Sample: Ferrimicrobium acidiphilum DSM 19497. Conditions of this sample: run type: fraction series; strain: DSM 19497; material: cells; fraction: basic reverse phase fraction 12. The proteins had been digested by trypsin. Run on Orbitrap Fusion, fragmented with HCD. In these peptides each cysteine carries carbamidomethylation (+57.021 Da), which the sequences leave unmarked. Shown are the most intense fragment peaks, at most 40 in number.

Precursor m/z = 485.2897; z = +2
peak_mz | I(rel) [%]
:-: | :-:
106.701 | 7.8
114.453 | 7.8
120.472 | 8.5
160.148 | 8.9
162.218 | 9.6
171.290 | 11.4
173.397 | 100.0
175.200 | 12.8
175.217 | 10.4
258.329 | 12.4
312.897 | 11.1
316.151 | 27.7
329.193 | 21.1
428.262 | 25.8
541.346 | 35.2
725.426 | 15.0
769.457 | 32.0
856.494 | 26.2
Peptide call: ISDLLVPGR, 99%
Mods: none; Theoretical neutral mass: 968.5655 Da; Mass error: -0.7 ppm; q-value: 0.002; Protein: NAD-specific glutamate dehydrogenase (gdhB, A0A0D8FYP6); Observed mass: 968.565 Da; Stretches of unproven order: P7-R9
What each peak is: b3 at 316.15, y3 at 329.19, y4 at 428.26, y5 at 541.35, y7 at 769.46, y8 at 856.49